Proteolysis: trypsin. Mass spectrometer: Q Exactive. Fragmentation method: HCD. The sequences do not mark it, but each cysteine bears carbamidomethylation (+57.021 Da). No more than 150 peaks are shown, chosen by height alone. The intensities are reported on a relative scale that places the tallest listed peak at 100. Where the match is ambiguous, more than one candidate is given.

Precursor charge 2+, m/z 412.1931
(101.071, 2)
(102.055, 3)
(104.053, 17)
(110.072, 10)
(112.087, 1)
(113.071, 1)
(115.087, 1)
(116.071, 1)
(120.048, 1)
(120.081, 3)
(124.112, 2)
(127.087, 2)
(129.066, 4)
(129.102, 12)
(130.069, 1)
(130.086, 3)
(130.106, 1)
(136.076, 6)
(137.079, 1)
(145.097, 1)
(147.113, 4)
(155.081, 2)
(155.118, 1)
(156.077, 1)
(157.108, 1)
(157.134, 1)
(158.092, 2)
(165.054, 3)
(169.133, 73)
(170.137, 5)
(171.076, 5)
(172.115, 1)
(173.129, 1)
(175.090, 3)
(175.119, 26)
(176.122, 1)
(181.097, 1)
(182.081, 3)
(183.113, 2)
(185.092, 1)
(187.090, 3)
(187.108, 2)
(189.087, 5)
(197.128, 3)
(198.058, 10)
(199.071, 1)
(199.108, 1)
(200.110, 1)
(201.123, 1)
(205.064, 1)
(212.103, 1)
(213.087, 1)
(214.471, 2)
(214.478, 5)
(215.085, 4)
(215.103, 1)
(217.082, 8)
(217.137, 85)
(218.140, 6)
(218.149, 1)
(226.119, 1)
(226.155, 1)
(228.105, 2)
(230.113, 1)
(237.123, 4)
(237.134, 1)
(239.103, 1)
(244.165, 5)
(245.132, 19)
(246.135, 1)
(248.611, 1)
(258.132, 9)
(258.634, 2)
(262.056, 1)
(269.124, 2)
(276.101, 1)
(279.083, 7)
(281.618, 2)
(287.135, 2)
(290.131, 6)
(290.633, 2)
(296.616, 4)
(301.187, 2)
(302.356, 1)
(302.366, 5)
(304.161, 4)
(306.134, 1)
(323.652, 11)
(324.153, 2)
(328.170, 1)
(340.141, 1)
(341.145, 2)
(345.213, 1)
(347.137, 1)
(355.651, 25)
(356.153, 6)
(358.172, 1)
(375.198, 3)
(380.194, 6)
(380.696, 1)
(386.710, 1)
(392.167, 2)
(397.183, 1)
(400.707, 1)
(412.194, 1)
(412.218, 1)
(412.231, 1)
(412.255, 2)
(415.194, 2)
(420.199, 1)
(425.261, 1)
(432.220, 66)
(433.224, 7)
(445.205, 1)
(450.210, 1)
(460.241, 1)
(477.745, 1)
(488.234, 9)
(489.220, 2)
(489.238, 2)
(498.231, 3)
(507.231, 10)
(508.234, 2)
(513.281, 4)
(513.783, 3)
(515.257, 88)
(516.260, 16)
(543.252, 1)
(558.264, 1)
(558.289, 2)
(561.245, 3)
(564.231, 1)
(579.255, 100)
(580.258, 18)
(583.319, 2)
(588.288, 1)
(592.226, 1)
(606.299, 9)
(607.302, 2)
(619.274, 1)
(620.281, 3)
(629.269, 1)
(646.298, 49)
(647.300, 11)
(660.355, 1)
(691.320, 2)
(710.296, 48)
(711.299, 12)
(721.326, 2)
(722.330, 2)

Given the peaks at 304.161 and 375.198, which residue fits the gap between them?
Observed difference: 71.037. Matching residue: alanine (A). Residue mass: 71.037.

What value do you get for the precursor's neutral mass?
A neutral mass of 822.372 Da follows from (m/z − 1.00728) × 2.

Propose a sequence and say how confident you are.
IMM(ox)GAER, very strong, 99%

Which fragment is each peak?
101.071 internal GA-CO, 102.055 imm. E, 104.053 imm. M, 112.087 imm. R-NH3, 129.066 internal GA, 130.069 internal GA 13C, 157.108 y1-H2O, 158.092 y1-NH3, 175.119 y1, 176.122 y1 13C, 205.064 internal M(ox)G, 217.137 a2, 218.140 a2 13C, 245.132 b2, 246.135 b2 13C, 258.132 y5-CH4SO++, 258.634 y5-CH4SO++ 13C, 276.101 internal M(ox)GA, 279.083 internal MM(ox), 281.618 y5-NH3++, 287.135 y2-NH3, 290.131 y5++, 290.633 y5++ 13C, 304.161 y2, 323.652 y6-CH4SO++, 324.153 y6-CH4SO++ 13C, 328.170 b3-CH4SO, 347.137 y6-NH3++, 355.651 y6++, 356.153 y6++ 13C, 358.172 y3-NH3, 375.198 y3, 380.194 p-CH4SO++, 380.696 p-CH4SO++ 13C, 392.167 b3, 412.194 p++, 415.194 y4-NH3, 432.220 y4, 433.224 y4 13C, 515.257 y5-CH4SO, 516.260 y5-CH4SO 13C, 561.245 y5-H2O, 579.255 y5, 580.258 y5 13C, 646.298 y6-CH4SO, 647.300 y6-CH4SO 13C, 710.296 y6, 711.299 y6 13C

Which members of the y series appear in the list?
y1, y2, y3, y4, y5 and y6.

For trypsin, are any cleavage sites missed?
Count: 0.

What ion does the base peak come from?
The ion y5 accounts for m/z 579.255: the last 5 residues (MGAER), charge 1+.

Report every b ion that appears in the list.
b2 and b3.